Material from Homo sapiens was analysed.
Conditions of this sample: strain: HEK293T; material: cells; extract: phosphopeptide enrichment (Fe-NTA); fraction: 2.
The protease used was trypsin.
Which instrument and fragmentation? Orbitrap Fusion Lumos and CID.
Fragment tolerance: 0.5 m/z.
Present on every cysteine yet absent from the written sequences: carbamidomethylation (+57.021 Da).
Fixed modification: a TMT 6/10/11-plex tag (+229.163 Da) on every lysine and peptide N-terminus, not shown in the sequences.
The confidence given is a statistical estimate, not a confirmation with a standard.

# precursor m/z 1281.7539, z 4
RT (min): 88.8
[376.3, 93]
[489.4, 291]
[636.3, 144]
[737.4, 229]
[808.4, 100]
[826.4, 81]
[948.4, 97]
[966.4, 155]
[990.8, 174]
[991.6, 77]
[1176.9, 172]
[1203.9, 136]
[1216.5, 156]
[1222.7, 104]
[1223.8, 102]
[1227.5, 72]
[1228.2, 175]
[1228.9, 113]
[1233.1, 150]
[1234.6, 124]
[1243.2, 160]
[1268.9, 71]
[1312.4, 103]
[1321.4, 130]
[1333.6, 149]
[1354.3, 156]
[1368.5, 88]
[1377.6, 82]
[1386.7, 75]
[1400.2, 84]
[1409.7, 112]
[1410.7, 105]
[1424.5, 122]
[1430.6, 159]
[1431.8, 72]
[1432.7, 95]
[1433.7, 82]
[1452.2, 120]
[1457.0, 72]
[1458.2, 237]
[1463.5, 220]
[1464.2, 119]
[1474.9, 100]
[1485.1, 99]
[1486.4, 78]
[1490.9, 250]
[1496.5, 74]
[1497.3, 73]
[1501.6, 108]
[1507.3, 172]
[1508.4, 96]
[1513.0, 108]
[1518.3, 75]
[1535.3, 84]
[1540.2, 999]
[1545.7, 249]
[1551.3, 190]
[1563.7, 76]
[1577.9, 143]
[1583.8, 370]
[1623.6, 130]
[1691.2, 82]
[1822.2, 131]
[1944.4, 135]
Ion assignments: 376.3 = y1 | 489.4 = y2 | 636.3 = y3 | 737.4 = y4 | 808.4 = y5 | 1386.7 = y22++ | 1354.3 = y31+++ | 826.4 = b5 | 1623.6 = b12 | 990.8 = b13++ | 1176.9 = b16++ | 1577.9 = b22++ | 1822.2 = b26++ | 1944.4 = b28++ | 948.4 = y7-H2O | 1563.7 = y25-H2O++ | 1268.9 = b18-H3PO4++ | 1333.6 = b19-H3PO4++ | 1691.2 = b24-H2O++ | 966.4 = y7 or b7-H3PO4 | 1234.6 = b17++ or y28+++ | 1583.8 = y37-H2O+++ or b37+++
Putative peptide: QNPEQS(+79.97)ADEDAEKNEEDS(+79.97)EGS(+79.97)S(+79.97)DEDEDEDGVSAATFLK
How sure: 40%
Lower-ranked matches: QNPEQS(+79.97)ADEDAEKNEEDS(+79.97)EGSS(+79.97)DEDEDEDGVS(+79.97)AATFLK (confidence 15%); QNPEQS(+79.97)ADEDAEKNEEDS(+79.97)EGS(+79.97)SDEDEDEDGVS(+79.97)AATFLK (confidence 15%); QNPEQS(+79.97)ADEDAEKNEEDSEGS(+79.97)S(+79.97)DEDEDEDGVS(+79.97)AATFLK (confidence 10%); none of these (confidence 20%)